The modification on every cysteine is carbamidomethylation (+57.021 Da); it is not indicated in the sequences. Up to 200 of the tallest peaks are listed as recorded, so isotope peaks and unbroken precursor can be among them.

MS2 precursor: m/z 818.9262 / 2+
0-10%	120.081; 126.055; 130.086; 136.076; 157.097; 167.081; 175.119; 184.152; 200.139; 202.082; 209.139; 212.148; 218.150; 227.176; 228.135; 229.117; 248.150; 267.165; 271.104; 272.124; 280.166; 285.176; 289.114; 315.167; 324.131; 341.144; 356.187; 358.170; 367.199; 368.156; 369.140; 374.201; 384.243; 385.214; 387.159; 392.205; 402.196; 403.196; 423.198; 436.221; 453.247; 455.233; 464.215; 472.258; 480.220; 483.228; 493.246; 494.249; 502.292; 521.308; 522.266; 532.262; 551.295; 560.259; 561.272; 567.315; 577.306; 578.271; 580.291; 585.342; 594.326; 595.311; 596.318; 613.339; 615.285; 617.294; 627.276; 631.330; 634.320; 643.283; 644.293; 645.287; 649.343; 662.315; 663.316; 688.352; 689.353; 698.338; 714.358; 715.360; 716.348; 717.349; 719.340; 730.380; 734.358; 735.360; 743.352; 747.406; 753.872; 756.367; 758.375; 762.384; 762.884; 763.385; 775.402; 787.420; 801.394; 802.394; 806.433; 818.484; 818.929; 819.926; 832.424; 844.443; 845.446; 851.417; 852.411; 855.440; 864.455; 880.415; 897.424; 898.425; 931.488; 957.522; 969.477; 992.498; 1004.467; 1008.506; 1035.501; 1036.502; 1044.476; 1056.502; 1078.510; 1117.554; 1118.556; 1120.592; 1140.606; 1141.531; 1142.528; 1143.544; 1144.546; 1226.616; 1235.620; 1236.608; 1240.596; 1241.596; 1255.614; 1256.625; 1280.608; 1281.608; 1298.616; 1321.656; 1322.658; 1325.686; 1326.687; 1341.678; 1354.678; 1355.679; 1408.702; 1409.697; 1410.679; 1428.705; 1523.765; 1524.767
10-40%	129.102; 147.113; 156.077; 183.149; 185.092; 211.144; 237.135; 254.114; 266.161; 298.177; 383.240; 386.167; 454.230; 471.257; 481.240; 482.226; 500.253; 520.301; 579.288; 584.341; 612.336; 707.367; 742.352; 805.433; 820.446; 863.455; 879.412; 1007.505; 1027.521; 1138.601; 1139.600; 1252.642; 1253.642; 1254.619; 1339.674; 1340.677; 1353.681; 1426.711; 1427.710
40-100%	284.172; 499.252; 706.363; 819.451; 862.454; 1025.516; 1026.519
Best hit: LPSSNIYGVGEHVHK
Estimated confidence: 0.99
Modifications: none; Molecular formula: C73H113N21O22; Precursor error: +0.6 ppm; Explained intensity: 73%; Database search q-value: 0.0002; Source protein: alpha-glucosidase (SI, A0A8V0X7U5); Observed mass: 1635.838 Da; Residues the ladder does not order: none
Annotation:
ion	m/z
y9	1025.516
y8	862.454
y2	284.172
y9 iso1	1026.519
b5	499.252
y6	706.363
a2	183.149
internal PSSN	386.167
y13	1426.711
y2-H2O	266.161
y8 iso1	863.455
b2	211.144
y13 iso1	1427.710
a6	584.341
a5	471.257
y10	1138.601
y4	520.301
b5-NH3	482.226
internal PS	185.092
b6	612.336
y11	1252.642
y1-H2O	129.102
y1	147.113
y12	1339.674
y6 iso1	707.367
b12	1254.619
b3	298.177
internal PSS-H2O	254.114
y9 iso2	1027.521
y10 iso1	1139.600
b5 iso1	500.253
b5-H2O	481.240
y7	805.433
y3	383.240
y9-H2O	1007.505
y12 iso1	1340.677
internal HV	237.135
b13	1353.681
y11 iso1	1253.642
internal GV	157.097
y14²⁺	762.384
y14²⁺ iso1	762.884
internal SN	202.082
y13 iso2	1428.705
parent²⁺	818.929
internal PSSNIY	662.315
internal VGEH	423.198
internal PSS	272.124
b12 iso1	1255.614
y8-H2O	844.443
y6-H2O	688.352
a6 iso1	585.342
b13 iso1	1354.678
y2 iso1	285.176
y8 iso2	864.455
y1-NH3	130.086
internal SNI	315.167
internal GEH	324.131
b6 iso1	613.339
y9-H2O iso1	1008.506
y7 iso1	806.433
b4-H2O	367.199
b6-NH3	595.311
internal SSN	289.114
b11	1117.554
b3-H2O	280.166
y4 iso1	521.308
a5 iso1	472.258
y14	1523.765
y13-H2O iso1	1409.697
y5	649.343
b5-NH3 iso1	483.228
internal PS-H2O	167.081
a13	1325.686
b7	775.402
b9	931.488
a7	747.406
internal NI-CO	200.139
internal SSNI	402.196
y14 iso1	1524.767
y13-H2O	1408.702
y6-H2O iso1	689.353
Imm-Y	136.076
b12 iso2	1256.625
internal NI	228.135
y10 iso2	1140.606
y12 iso2	1341.678
y2-H2O iso1	267.165
a13 iso1	1326.687
y14²⁺ iso2	763.385
y8-H2O iso1	845.446
a12	1226.616
b6-H2O	594.326
b13 iso2	1355.679
a2 iso1	184.152
internal PSSNIY iso1	663.316
b12-H2O	1236.608
b11 iso1	1118.556
y5-H2O	631.330
y10-H2O	1120.592
y11-NH3	1235.620
y14-NH3²⁺	753.872
internal SSN-H2O	271.104
b2 iso1	212.148
b8	832.424
y12-NH3	1322.658
b6-NH3 iso1	596.318
y3 iso1	384.243
y7-H2O	787.420
b7-NH3	758.375
internal HV-CO	209.139
y12-H2O	1321.656
y4-H2O	502.292

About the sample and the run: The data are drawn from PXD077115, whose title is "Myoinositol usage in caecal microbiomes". The specimen is from Gallus gallus. Sample details: material: enrichment culture cell pellet from caecal digesta; treatment: 13C-labelled myo-inositol, 1 mM; dose: 1 mM; time: 8 hour incubation; medium: anaerobic minimal medium, 39 °C. For digestion, trypsin was used. Measured on Q Exactive HF (HCD).